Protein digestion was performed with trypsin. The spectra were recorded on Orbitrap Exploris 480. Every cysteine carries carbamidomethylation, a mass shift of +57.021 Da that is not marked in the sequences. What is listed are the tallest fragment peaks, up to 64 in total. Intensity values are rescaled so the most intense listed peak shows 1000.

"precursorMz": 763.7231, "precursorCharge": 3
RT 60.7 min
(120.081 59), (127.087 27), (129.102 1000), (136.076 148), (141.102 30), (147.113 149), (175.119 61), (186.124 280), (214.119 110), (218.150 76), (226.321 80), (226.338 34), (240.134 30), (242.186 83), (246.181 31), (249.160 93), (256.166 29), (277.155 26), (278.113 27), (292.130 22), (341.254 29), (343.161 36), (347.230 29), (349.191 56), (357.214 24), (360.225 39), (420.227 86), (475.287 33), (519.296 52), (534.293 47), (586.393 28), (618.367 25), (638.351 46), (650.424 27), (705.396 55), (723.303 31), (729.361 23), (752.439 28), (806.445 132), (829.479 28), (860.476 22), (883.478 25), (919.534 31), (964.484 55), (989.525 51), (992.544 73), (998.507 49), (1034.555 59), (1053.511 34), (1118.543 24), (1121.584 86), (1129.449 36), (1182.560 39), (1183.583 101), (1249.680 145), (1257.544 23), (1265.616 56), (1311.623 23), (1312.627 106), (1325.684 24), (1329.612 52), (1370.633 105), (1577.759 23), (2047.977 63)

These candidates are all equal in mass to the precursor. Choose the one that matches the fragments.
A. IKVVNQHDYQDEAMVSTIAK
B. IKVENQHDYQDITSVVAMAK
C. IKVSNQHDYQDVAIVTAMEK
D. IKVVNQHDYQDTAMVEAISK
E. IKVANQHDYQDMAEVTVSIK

The peptide is IKVENQHDYQDITSVVAMAK (B). The number of matched b and y ions is 5 for A, 17 for B, 4 for C, 5 for D and 6 for E.

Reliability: confident, 99%
Peak assignments: y1 = 147.113, y2 = 218.150, y3 = 349.191, y4 = 420.227, y5 = 519.296, y6 = 618.367, y7 = 705.396, y8 = 806.445, y9 = 919.534, y10 = 1034.555, y12 = 1325.684, y14 = 1577.759, y18 = 2047.977, b2 = 242.186, b3 = 341.254, b8 = 964.484, b11 = 1370.633, y1-H2O = 129.102, KVE internal = 357.214, imm Y = 136.076
Likely also present: NVEGQDMLYQSLK (2+), giving b2 = 214.119, b3 = 343.161, y3 = 347.230, y4 = 475.287, y5 = 638.351, y11 = 1311.623